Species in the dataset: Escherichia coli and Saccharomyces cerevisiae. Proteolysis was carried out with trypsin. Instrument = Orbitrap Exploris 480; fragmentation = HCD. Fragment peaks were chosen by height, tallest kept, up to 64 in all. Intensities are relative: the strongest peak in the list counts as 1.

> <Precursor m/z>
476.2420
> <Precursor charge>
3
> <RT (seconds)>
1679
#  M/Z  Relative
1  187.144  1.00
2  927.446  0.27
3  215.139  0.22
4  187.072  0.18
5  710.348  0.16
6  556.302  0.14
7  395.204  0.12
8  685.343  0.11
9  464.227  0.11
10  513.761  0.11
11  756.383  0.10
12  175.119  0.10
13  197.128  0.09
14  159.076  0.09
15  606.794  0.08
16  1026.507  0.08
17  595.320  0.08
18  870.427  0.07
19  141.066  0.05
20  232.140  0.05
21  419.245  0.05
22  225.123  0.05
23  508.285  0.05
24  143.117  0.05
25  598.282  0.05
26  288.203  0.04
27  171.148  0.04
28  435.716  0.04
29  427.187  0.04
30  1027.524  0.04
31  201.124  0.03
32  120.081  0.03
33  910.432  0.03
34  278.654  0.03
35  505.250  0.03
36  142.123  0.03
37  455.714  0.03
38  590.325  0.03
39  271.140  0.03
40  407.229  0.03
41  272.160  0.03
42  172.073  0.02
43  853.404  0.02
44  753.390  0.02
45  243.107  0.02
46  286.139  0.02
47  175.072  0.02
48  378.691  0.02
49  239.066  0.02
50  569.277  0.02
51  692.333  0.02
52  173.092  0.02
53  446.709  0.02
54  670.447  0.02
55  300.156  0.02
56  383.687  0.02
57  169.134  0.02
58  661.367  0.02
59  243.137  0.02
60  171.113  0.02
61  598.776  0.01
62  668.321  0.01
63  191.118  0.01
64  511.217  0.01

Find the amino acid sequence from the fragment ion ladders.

The precursor has m/z 476.2420 and charge 3+, which gives a neutral mass of 1425.704 Da.

Start at 19.018 (water plus a proton) and follow the y series from the C-terminus:
y1 175.119: +156.101 = R
y2 288.203: +113.084 = L/I
y3 419.245: +131.042 = M
y4 556.302: +137.057 = H
y5 685.343: +129.041 = E
y6 756.383: +71.040 = A
y7 870.427: +114.044 = N
y8 927.446: +57.019 = G
y9 1026.507: +99.061 = V
How far from the last y ion to MH+? 400.20 = a gap (residues unknown)

b series, N-terminal end first, starting from the mass of a proton (1.007):
b2 215.139: +214.132 = maybe L/I + T; order not shown
b3 272.160: +57.021 = G

Joining the ladders at b 272.160 and y 1026.507: 129.05 = E

These steps get as far as (214.132 Da)GEVGNAEHMLR, leaving the gaps open. L is written for L/I.

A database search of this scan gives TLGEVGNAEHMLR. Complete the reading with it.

214.132 = TL (calculated 214.132)
Total: 1425.703 Da calculated, 1425.704 Da from the precursor.

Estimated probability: 0.99
Assignments: y1 = 175.119, y2 = 288.203, y3 = 419.245, y4 = 556.302, y4^2 = 278.654, y5 = 685.343, y6 = 756.383, y6^2 = 378.691, y7 = 870.427, y7^2 = 435.716, y8 = 927.446, y8^2 = 464.227, y9 = 1026.507, y9^2 = 513.761, y11^2 = 606.794, b2 = 215.139, b3 = 272.160, y5-17 = 668.321, y8-17^2 = 455.714, y9-17^2 = 505.250, y10-18^2 = 569.277, y11-17^2 = 598.282, b2-18 = 197.128, b9-18 = 853.404, a2 = 187.144, LG-28 internal = 143.117, GE-28 internal = 159.076, LG internal = 171.113, GN internal = 172.073, GE internal = 187.072, GNA internal = 243.107, VGN internal = 271.140, GEV internal = 286.139, LGE internal = 300.156